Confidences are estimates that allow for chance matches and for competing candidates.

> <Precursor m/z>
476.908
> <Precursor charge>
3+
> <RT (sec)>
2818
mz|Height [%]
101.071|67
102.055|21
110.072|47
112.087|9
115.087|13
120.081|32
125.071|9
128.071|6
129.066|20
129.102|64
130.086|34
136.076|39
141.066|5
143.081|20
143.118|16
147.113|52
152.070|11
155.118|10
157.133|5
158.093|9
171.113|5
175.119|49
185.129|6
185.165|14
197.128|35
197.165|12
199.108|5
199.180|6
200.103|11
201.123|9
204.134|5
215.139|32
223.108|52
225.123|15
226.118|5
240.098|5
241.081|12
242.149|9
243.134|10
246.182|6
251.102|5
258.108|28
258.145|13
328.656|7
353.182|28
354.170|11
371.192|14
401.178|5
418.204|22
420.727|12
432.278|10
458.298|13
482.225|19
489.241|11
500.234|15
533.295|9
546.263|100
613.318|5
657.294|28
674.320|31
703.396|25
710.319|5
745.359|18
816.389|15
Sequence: ELQEIAAQGANER (99%)
Calculated mass: 1427.7005 Da | From protein: Chromogranin-A (CHGA, H0ZQT5) | Taxon: Taeniopygia guttata | Order not fixed by the main ion series: E1-L2, N11-E12
Annotated peaks:
- y(5), 546.263
- imm Q, 101.071
- y(1), 175.119
- a(2), 215.139
- y(6), 674.320
- y(6)-17, 657.294
- b(3)-18, 353.182
- y(3), 418.204
- a(1), 102.055
- b(4)-18, 482.225
- y(7), 745.359
- y(8), 816.389
- b(2)-18, 225.123
- b(4), 500.234
- b(3), 371.192
- b(3)-17, 354.170
- y(4), 489.241
- b(2), 243.134
- imm R-17, 112.087
- y(1)-17, 158.093
- y(6)-18^2, 328.656
- y(3)-17, 401.178
- b(5), 613.318

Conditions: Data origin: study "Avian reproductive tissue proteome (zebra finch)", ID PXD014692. Species of origin: Taeniopygia guttata. Sample conditions: run type: fraction series; extract: RIPA buffer protein extract, SDS-PAGE in-gel tryptic digest. Digestion: trypsin. Acquired on Q Exactive with HCD.